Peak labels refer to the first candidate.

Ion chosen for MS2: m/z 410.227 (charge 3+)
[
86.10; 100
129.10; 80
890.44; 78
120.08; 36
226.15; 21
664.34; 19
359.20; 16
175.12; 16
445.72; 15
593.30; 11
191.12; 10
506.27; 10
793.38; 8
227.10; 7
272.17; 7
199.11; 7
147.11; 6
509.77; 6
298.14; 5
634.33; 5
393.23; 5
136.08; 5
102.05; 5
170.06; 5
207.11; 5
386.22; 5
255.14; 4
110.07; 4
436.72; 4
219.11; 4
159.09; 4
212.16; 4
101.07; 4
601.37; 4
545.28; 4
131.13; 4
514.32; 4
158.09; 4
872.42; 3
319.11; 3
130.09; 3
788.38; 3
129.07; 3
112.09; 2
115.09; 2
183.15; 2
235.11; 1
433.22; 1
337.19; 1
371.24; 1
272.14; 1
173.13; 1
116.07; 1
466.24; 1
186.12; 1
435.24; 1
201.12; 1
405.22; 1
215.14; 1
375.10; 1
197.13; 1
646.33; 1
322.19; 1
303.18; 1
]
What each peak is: 175.12 -> y1 | 272.17 -> y2 | 359.20 -> y3 | 506.27 -> y4 | 593.30 -> y5 | 664.34 -> y6 | 793.38 -> y7 | 890.44 -> y8 | 445.72 -> y8 2+ | 509.77 -> y9 2+ | 158.09 -> y1-NH3 | 255.14 -> y2-NH3 | 646.33 -> y6-H2O | 872.42 -> y8-H2O | 436.72 -> y8-H2O 2+ | 183.15 -> a2 | 199.11 -> int PE-CO | 207.11 -> int SF-CO | 226.15 -> int PK | 227.10 -> int PE | 235.11 -> int SF | 298.14 -> int PEA | 86.10 -> Imm-L/I | 102.05 -> Imm-E | 112.09 -> Imm-R-NH3 | 120.08 -> Imm-F
Ranking: {"IPKPEASFSPR": "99%"}
Calculated mass: 1227.6612 Da; Intensity explained: 67%; Bond coverage: 9 of 10; From protein: Inter-alpha-trypsin inhibitor heavy chain H4 (ITIH4, Q14624); Protein's organism: Homo sapiens; Precursor neutral mass: 1227.659 Da

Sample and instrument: The sample under study is from Homo sapiens. Conditions of this sample: material: aortic valve leaflet; extract: 4 M guanidine hydrochloride extract (core matrisome), deglycosylated. The proteins were cleaved with trypsin. Instrument: Q Exactive HF (fragmentation by HCD).